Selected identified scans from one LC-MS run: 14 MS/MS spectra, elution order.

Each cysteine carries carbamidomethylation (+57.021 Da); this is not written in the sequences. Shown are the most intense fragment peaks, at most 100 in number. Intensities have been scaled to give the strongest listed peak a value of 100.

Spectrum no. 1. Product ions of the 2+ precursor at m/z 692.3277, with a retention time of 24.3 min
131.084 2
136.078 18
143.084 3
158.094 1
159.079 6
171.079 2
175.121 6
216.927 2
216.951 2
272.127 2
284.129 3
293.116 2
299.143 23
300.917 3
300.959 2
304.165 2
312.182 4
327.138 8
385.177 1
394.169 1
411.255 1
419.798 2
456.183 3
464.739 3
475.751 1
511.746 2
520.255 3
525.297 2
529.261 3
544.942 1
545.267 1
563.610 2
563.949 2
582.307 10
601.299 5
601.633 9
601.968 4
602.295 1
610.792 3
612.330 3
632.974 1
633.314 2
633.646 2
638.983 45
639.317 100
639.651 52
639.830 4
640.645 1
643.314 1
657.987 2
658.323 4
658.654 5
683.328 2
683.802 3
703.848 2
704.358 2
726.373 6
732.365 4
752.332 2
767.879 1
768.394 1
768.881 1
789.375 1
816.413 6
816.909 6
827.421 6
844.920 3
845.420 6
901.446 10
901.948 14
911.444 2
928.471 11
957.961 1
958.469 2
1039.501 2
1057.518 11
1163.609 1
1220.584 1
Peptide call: YYETTNSNVHR, 0.99
Organism: Brochothrix thermosphacta
What each peak is:
- 136.078: imm(Y)
- 158.094: y1-NH3
- 175.121: y1
- 299.143: a2
- 312.182: y2
- 327.138: b2
- 394.169: int. YET
- 411.255: y3
- 456.183: b3
- 464.739: y8++
- 520.255: y9-H2O++
- 525.297: y4
- 529.261: y9++
- 610.792: y10++
- 612.330: y5
- 683.328: p-H2O++
- 726.373: y6
- 827.421: y7
- 911.444: y8-NH3
- 928.471: y8
- 1039.501: y9-H2O
- 1057.518: y9
- 1220.584: y10

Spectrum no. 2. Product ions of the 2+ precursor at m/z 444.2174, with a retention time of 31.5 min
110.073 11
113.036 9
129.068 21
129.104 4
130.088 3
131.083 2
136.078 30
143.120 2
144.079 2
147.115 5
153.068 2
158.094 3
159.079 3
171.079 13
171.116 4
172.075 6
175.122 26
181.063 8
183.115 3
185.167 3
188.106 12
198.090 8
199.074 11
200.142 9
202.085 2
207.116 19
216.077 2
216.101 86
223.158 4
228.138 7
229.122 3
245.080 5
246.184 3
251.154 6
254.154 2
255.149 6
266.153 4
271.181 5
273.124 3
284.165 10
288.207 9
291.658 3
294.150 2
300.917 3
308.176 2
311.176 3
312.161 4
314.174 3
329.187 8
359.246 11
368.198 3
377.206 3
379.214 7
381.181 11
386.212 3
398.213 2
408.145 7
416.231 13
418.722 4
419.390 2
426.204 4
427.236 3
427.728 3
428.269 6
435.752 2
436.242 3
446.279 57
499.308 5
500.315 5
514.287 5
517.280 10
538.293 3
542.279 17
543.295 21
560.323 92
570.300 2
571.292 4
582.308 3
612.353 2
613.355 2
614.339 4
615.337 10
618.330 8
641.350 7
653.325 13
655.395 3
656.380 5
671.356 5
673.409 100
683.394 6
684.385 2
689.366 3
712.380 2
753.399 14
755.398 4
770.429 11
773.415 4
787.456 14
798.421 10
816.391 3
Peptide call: AYDEYVK, 0.90
What each peak is:
- 129.104: y1-H2O
- 130.088: y1-NH3
- 136.078: imm(Y)
- 147.115: y1
- 207.116: a2
- 246.184: y2
- 538.293: y4
- 653.325: y5
- 816.391: y6

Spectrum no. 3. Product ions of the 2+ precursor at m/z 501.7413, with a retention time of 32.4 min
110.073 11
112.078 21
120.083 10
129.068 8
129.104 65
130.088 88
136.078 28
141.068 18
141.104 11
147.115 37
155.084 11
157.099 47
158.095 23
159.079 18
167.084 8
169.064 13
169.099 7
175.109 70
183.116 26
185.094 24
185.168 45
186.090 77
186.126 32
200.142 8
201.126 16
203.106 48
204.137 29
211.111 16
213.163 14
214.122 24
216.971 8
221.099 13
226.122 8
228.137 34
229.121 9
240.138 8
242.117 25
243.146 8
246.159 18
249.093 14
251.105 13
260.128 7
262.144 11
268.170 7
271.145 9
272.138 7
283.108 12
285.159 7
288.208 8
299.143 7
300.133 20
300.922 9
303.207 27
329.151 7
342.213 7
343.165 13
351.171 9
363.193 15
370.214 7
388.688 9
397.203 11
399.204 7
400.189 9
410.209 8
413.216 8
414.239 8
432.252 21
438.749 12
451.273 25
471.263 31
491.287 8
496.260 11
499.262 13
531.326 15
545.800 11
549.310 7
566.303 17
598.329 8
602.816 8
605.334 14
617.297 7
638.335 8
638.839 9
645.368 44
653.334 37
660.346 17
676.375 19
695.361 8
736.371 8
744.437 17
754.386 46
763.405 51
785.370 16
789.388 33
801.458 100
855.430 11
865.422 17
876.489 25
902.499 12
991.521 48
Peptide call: M[Oxidation]TTSDYLR, 0.90
Organism: Brochothrix thermosphacta
What each peak is:
- 136.078: imm(Y)
- 158.095: y1-NH3
- 185.094: b2-CH4SO
- 221.099: a2
- 249.093: b2
- 288.208: y2
- 451.273: y3
- 566.303: y4
- 653.334: y5
- 736.371: y6-H2O
- 754.386: y6
- 855.430: y7
Looks chimeric with: TTGVNVEVGK (2+, m/z 502.28): y1 147.115, b2 203.106, y2 204.137, b3 260.128, y3 303.207, y4 432.252, y5 531.326, y6 645.368, y7 744.437, y8 801.458

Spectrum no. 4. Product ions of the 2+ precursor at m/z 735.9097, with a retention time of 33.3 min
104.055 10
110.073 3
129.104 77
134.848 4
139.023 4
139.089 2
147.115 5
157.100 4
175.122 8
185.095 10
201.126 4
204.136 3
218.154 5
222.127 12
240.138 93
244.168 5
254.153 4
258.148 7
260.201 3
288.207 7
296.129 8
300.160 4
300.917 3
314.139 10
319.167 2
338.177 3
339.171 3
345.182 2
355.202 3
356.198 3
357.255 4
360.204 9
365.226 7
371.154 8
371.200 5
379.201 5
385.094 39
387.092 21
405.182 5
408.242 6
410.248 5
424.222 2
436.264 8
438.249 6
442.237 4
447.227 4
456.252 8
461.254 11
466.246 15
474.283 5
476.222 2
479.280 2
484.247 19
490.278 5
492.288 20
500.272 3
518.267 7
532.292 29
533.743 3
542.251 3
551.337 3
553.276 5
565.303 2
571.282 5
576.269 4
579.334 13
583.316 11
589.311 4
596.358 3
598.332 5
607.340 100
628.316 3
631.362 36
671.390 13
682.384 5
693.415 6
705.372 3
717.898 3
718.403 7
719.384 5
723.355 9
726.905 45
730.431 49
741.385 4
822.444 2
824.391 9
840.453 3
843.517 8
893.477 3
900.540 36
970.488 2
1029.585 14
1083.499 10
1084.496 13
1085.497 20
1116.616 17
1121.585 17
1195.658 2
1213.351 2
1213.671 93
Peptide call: EKPSEGIVVATGAGR, 0.99
Organism: Brochothrix thermosphacta
What each peak is:
- 157.100: int. PS-CO
- 175.122: y1
- 185.095: int. PS
- 240.138: b2-H2O
- 258.148: b2
- 296.129: int. PSE-H2O
- 300.160: int. EGI
- 314.139: int. PSE
- 338.177: b3-NH3
- 355.202: b3
- 360.204: y4
- 371.200: b7++
- 424.222: b4-H2O
- 442.237: b4
- 461.254: y5
- 484.247: int. PSEGI
- 532.292: y6
- 571.282: b5
- 583.316: int. PSEGIV
- 598.332: y13-H2O++
- 607.340: y13++
- 631.362: y7
- 671.390: y14++
- 726.905: p-H2O++
- 730.431: y8
- 741.385: b7
- 822.444: b8-H2O
- 840.453: b8
- 843.517: y9
- 900.540: y10
- 1029.585: y11
- 1116.616: y12
- 1195.658: y13-H2O
- 1213.671: y13

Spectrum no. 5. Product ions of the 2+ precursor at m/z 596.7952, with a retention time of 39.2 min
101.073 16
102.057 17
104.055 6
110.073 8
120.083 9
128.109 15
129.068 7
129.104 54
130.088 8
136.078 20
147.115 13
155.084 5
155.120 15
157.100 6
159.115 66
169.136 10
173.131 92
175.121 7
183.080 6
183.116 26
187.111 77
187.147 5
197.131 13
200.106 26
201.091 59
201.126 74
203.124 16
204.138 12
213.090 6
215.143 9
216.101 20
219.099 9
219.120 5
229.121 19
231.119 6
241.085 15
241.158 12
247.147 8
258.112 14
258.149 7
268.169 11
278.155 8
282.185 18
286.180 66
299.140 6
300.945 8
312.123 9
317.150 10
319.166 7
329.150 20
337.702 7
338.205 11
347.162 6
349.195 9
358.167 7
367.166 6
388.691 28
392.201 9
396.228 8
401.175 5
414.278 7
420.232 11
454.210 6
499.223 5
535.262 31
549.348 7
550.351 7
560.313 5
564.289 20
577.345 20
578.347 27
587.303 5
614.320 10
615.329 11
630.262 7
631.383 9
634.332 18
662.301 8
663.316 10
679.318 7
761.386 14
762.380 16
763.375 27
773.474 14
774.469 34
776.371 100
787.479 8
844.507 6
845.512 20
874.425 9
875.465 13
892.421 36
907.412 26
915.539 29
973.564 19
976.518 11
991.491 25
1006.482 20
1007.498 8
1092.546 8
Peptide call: SVVMPDTANMK, 0.99
Organism: Brochothrix thermosphacta
What each peak is:
- 104.055: imm(M)
- 129.104: y1-H2O
- 130.088: y1-NH3
- 147.115: y1
- 159.115: a2
- 187.111: b2
- 268.169: b3-H2O
- 278.155: y2
- 286.180: b3
- 388.691: y7++
- 392.201: y3
- 454.210: y8++
- 499.223: int. PDTAN
- 564.289: y5
- 630.262: int. PDTANM
- 679.318: y6
- 776.371: y7
- 907.412: y8
- 1006.482: y9
Looks chimeric with: KVSVYPVAQEA (2+, m/z 595.83): y2 219.099, y3 347.162, b4 414.278, b5 577.345, y6 614.320, b8 844.507

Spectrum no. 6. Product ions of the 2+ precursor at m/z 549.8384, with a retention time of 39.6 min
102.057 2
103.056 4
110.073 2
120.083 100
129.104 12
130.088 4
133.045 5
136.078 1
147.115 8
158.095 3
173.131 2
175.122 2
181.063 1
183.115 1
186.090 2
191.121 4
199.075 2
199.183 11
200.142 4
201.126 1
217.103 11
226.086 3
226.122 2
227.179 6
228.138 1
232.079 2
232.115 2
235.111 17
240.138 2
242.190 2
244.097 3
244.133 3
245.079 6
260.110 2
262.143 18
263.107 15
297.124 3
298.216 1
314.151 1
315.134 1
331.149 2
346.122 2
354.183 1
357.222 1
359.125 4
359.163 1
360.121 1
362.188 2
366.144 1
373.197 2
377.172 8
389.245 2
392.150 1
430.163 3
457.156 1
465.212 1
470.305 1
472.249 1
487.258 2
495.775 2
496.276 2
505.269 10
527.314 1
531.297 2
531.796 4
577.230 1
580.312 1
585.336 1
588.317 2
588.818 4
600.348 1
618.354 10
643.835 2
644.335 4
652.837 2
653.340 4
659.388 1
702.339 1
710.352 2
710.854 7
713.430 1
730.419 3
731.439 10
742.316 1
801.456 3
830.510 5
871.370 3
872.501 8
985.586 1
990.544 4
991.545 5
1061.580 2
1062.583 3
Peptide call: ILAAANGVIEK, 0.90
Organism: Brochothrix thermosphacta
What each peak is:
- 102.057: imm(E)
- 129.104: y1-H2O
- 130.088: y1-NH3
- 147.115: y1
- 199.183: a2
- 227.179: b2
- 298.216: b3
- 389.245: y3
- 470.305: y4-H2O
- 659.388: y6
- 730.419: y7
- 801.456: y8
- 872.501: y9
- 985.586: y10

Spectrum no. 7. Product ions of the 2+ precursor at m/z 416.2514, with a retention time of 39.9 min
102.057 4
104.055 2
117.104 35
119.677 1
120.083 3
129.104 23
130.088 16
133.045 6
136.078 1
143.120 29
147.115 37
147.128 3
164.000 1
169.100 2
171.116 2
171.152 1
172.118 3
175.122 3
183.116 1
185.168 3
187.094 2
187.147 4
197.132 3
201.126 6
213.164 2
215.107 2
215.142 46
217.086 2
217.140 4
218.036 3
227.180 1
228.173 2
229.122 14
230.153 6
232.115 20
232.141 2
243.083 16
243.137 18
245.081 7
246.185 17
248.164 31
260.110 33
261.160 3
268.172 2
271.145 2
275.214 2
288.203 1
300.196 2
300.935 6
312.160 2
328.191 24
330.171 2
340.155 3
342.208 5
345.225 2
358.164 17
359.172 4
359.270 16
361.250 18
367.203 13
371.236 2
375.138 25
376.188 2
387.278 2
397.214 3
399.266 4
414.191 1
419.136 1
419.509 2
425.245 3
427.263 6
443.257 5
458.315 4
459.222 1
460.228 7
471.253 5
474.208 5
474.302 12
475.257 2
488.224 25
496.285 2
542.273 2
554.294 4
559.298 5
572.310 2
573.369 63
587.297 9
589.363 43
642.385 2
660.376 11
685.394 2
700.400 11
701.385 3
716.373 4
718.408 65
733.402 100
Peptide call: IEDILTK, 0.95
What each peak is:
- 102.057: imm(E)
- 129.104: y1-H2O
- 130.088: y1-NH3
- 147.115: y1
- 215.142: a2
- 230.153: y2-H2O
- 243.137: b2
- 248.164: y2
- 330.171: a3
- 340.155: b3-H2O
- 342.208: int. DIL
- 358.164: b3
- 361.250: y3
- 443.257: a4
- 471.253: b4
- 589.363: y5
- 700.400: y6-H2O
- 701.385: y6-NH3
- 718.408: y6
Looks chimeric with: VCVDLVK (2+, m/z 416.74): y2 246.185, b2 260.110, y3 359.270, b4 474.208, y4 474.302, y5 573.369, b5 587.297, y6 733.402

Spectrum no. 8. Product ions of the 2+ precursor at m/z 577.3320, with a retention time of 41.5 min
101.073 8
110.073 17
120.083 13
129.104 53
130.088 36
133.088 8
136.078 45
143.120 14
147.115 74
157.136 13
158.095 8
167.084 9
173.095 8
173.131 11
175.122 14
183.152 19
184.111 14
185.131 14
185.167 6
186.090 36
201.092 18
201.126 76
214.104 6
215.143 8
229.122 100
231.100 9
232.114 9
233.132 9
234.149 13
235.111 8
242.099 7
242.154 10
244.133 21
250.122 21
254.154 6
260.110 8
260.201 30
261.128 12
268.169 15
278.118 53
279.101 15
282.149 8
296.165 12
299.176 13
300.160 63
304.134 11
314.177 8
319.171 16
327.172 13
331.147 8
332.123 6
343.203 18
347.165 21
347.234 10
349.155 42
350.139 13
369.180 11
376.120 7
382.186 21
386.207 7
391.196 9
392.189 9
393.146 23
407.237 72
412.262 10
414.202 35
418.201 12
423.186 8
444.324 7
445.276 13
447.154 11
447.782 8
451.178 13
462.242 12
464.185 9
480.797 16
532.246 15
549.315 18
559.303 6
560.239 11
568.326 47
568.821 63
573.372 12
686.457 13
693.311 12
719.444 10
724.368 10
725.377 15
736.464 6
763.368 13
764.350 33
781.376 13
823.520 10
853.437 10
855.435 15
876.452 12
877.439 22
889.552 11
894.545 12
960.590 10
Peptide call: QMAHIEAIIK, 0.99
Organism: Brochothrix thermosphacta
What each peak is:
- 101.073: a1
- 110.073: imm(H)
- 129.104: y1-H2O
- 130.088: y1-NH3
- 147.115: y1
- 232.114: a2
- 242.099: b2-H2O
- 260.110: b2
- 260.201: y2
- 282.149: b5-H2O++
- 296.165: int. IEA-H2O
- 314.177: int. IEA
- 331.147: b3
- 347.165: b6-NH3++
- 382.186: b7-H2O++
- 391.196: b7++
- 412.262: y7++
- 444.324: y4
- 447.782: y8++
- 451.178: b4-NH3
- 568.326: p-H2O++
- 568.821: p-NH3++
- 573.372: y5
- 686.457: y6
- 693.311: b6-NH3
- 763.368: b7-H2O
- 764.350: b7-NH3
- 781.376: b7
- 823.520: y7
- 876.452: b8-H2O
- 877.439: b8-NH3
- 894.545: y8

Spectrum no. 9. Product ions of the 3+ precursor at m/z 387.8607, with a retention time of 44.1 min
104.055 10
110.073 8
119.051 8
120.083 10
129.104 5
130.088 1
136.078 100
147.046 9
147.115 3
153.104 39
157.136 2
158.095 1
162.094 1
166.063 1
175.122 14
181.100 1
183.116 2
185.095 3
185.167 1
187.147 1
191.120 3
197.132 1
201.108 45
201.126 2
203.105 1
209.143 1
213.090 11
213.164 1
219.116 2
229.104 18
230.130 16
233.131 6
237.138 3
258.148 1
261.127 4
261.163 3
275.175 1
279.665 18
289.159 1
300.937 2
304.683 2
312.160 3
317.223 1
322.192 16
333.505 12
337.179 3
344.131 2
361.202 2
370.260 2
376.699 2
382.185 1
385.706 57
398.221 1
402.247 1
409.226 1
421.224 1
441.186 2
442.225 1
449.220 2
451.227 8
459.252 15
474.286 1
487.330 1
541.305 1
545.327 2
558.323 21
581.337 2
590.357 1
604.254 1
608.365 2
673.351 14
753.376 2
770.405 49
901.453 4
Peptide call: YPMPDVHFR, 0.99
Organism: Brochothrix thermosphacta
What each peak is:
- 104.055: imm(M)
- 110.073: imm(H)
- 120.083: imm(F)
- 136.078: imm(Y)
- 158.095: y1-NH3
- 175.122: y1
- 185.095: int. PD-CO
- 201.108: int. PM-CO
- 209.143: int. VH-CO
- 213.090: int. PD
- 229.104: int. PM
- 230.130: y3++
- 233.131: a2
- 237.138: int. VH
- 261.127: b2
- 279.665: y4++
- 312.160: int. PDV
- 322.192: y2
- 333.505: y8+++
- 337.179: y5++
- 344.131: int. MPD
- 376.699: y6-H2O++
- 382.185: p-NH3+++
- 385.706: y6++
- 441.186: int. PMPD
- 442.225: y3-NH3
- 449.220: int. PDVH
- 451.227: y7++
- 459.252: y3
- 558.323: y4
- 604.254: b5
- 673.351: y5
- 753.376: y6-NH3
- 770.405: y6
- 901.453: y7

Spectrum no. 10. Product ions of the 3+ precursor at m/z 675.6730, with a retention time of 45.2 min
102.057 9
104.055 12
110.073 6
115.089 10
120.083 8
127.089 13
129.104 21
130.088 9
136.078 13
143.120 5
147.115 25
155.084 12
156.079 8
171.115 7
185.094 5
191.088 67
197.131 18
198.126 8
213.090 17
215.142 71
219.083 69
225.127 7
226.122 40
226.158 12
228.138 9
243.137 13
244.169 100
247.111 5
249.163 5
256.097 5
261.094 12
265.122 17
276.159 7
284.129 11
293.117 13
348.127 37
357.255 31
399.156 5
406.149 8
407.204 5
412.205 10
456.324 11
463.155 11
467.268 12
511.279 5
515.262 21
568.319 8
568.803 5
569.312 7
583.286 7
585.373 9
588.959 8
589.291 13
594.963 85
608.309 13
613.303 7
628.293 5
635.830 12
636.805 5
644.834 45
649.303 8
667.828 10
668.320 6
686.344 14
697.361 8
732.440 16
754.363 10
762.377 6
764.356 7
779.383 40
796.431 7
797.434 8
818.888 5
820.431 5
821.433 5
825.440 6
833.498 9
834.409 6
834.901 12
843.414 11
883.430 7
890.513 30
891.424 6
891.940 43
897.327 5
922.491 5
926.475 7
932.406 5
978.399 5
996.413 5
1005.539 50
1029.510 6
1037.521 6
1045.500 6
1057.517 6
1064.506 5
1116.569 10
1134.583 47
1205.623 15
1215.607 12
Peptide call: ELPQWVQDHKDELMEK, 0.99
Organism: Brochothrix thermosphacta
What each peak is:
- 102.057: a1
- 104.055: imm(M)
- 110.073: imm(H)
- 129.104: y1-H2O
- 130.088: y1-NH3
- 147.115: y1
- 215.142: a2
- 225.127: b2-H2O
- 243.137: b2
- 276.159: y2
- 407.204: y3
- 412.205: int. PQW
- 515.262: y8++
- 594.963: y14+++
- 628.293: y10-NH3++
- 636.805: y10++
- 686.344: y11++
- 754.363: int. PQWVQD
- 764.356: y6
- 779.383: y12++
- 834.409: y13-H2O++
- 834.901: y13-NH3++
- 843.414: y13++
- 883.430: y14-NH3++
- 891.940: y14++
- 1029.510: y8

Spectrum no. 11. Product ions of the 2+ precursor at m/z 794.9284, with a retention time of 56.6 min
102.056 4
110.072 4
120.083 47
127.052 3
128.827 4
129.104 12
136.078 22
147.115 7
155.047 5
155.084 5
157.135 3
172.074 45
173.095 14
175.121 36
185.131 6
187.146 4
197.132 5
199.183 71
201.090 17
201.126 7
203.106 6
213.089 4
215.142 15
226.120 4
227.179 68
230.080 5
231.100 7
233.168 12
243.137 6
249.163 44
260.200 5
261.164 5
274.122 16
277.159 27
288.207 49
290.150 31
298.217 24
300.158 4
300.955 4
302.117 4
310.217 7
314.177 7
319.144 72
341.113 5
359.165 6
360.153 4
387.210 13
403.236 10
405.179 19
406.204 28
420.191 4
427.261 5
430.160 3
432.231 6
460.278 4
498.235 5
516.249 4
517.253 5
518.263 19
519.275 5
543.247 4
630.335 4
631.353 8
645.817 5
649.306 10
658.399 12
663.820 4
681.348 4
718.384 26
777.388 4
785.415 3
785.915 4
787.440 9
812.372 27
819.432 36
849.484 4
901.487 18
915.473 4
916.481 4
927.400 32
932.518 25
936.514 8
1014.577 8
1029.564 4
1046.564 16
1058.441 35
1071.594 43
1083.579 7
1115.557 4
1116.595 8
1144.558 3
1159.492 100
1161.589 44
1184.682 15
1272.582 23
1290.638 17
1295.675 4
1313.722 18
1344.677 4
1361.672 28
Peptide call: [Acetyl]-M[Oxidation]IIGIGIDTVDLDR, 0.90
Organism: Brochothrix thermosphacta
What each peak is:
- 175.121: y1
- 290.150: y2
- 403.236: y3
- 518.263: y4
- 718.384: y6
- 1071.594: b10
Looks chimeric with: GNFITMDYMDDIR (2+, m/z 795.86): b2 172.074, y2 288.207, b3 319.144, b4 432.231, y5 649.306, y6 812.372, y7 927.400, y8 1058.441, y9 1159.492, y10 1272.582

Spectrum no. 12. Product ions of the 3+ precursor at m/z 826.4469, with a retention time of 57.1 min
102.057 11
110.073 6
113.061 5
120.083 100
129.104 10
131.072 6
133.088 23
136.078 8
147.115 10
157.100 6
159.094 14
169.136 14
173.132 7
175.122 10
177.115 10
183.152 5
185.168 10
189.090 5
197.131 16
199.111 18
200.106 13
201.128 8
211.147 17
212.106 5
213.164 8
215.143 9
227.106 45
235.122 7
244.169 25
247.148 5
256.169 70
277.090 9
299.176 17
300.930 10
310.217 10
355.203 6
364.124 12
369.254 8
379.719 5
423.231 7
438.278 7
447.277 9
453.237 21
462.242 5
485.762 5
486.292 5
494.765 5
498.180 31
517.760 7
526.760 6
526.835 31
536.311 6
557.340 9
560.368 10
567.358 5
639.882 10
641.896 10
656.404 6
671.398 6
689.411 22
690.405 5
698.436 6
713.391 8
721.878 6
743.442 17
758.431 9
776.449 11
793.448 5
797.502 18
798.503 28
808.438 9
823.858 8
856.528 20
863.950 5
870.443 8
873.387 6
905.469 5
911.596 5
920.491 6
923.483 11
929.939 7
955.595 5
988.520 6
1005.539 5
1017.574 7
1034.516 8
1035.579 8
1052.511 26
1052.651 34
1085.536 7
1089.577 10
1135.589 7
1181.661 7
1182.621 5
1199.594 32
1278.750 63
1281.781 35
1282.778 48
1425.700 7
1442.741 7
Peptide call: HPVILESM[Oxidation]EFPEPVISVAIEPK, 0.99
Organism: Brochothrix thermosphacta
What each peak is:
- 102.057: imm(E)
- 110.073: imm(H)
- 120.083: imm(F)
- 129.104: y1-H2O
- 147.115: y1
- 235.122: b2
- 244.169: y2
- 310.217: int. PVI
- 355.203: y3-H2O
- 364.124: int. ESM[Oxidation]
- 379.719: b7-H2O++
- 423.231: int. PEPV
- 447.277: b4
- 453.237: b8-H2O++
- 462.242: b8++
- 486.292: y4
- 517.760: b9-H2O++
- 526.760: b9++
- 526.835: y10++
- 557.340: y5
- 560.368: b5
- 567.358: int. PVISVA
- 639.882: y12++
- 656.404: y6
- 671.398: b6-H2O
- 689.411: b6
- 743.442: y7
- 758.431: b7-H2O
- 776.449: b7
- 856.528: y8
- 905.469: b8-H2O
- 923.483: b8
- 955.595: y9
- 988.520: b9-CH4SO
- 1034.516: b9-H2O
- 1052.511: b9
- 1052.651: y10
- 1135.589: b10-CH4SO
- 1199.594: b10
- 1278.750: y12
- 1425.700: b12

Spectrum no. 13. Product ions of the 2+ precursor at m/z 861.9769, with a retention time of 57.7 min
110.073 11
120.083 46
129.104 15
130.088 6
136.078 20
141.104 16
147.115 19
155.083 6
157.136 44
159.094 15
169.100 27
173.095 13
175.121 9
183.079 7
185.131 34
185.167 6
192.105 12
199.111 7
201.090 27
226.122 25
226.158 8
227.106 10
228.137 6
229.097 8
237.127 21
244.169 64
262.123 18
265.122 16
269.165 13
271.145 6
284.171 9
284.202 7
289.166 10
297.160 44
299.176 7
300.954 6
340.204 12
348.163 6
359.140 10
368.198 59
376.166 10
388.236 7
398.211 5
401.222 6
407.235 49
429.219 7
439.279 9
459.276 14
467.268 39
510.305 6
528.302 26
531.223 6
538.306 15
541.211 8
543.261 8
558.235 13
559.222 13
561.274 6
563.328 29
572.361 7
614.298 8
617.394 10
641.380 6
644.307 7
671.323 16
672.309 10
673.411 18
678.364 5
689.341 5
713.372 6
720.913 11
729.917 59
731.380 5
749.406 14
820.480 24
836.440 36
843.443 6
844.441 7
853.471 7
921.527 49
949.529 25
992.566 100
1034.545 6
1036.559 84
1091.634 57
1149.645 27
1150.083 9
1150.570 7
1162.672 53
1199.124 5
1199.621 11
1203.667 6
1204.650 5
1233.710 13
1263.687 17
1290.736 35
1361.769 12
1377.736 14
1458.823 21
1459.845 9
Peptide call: YTPAGAAVATFTLAVNR, 0.99
Organism: Brochothrix thermosphacta
What each peak is:
- 120.083: imm(F)
- 136.078: imm(Y)
- 175.121: y1
- 226.122: int. PAG
- 237.127: a2
- 265.122: b2
- 271.145: int. AGAA
- 284.202: int. LAV
- 289.166: y2
- 297.160: int. PAGA
- 299.176: int. GAAV
- 368.198: int. PAGAA
- 388.236: y3
- 459.276: y4
- 467.268: int. PAGAAV
- 543.261: b6-H2O
- 561.274: b6
- 572.361: y5
- 614.298: b7-H2O
- 673.411: y6
- 713.372: b8-H2O
- 720.913: y15-H2O++
- 729.917: y15++
- 731.380: b8
- 820.480: y7
- 921.527: y8
- 992.566: y9
- 1091.634: y10
- 1162.672: y11
- 1233.710: y12
- 1290.736: y13
- 1361.769: y14
- 1458.823: y15
Looks chimeric with: EAFNNLSLSWGVYPK (2+, m/z 862.95): y1 147.115, b2 201.090, y2 244.169, y3 407.235, y5 563.328, y6 749.406, y7 836.440, y8 949.529, y9 1036.559, y10 1149.645, y11 1263.687, y12 1377.736

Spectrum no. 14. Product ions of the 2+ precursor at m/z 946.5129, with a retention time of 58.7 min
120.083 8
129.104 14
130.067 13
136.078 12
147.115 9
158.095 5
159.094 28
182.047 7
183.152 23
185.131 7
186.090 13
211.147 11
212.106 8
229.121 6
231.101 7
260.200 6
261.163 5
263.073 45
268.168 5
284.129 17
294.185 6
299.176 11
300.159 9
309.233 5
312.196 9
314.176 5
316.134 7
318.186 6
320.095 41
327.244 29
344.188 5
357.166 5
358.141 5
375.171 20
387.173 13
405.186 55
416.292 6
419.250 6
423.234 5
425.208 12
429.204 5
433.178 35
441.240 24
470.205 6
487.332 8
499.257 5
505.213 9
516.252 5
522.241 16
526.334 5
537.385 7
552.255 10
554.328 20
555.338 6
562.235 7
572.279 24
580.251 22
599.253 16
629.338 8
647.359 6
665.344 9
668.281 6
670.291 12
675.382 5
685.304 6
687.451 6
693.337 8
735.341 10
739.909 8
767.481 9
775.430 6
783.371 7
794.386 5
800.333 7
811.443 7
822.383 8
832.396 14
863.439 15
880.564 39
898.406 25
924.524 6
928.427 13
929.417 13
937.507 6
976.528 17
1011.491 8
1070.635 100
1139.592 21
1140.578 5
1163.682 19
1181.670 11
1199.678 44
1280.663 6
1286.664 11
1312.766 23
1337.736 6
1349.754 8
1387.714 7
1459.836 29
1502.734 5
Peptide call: M[Oxidation]DGIFIEPGSAASLAGVIK, 0.99
Organism: Brochothrix thermosphacta
What each peak is:
- 120.083: imm(F)
- 129.104: y1-H2O
- 147.115: y1
- 260.200: y2
- 263.073: b2
- 284.129: int. EPG
- 318.186: int. GIF
- 320.095: b3
- 405.186: a4
- 416.292: y4
- 433.178: b4
- 487.332: y5
- 516.252: b5-CH4SO
- 552.255: a5
- 562.235: b5-H2O
- 580.251: b5
- 629.338: b6-CH4SO
- 665.344: a6
- 687.451: y7
- 693.337: b6
- 794.386: a7
- 822.383: b7
- 937.507: p-H2O++
- 1070.635: y12
- 1181.670: y13-H2O
- 1199.678: y13
- 1312.766: y14
- 1459.836: y15

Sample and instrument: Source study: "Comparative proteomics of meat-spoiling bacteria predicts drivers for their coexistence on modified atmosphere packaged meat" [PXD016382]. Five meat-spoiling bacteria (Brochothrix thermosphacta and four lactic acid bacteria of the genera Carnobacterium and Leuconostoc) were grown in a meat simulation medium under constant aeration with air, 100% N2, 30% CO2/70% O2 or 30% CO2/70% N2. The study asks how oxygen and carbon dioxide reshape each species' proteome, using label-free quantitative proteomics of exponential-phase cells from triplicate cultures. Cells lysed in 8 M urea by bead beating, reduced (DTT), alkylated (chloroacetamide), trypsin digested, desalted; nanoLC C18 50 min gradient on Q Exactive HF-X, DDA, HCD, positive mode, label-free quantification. Sample details: material: bacterial cells; medium: meat simulation medium; time: exponential growth phase. Digestion of the proteins employed trypsin. MS/MS on Q Exactive HF-X, fragmentation by HCD.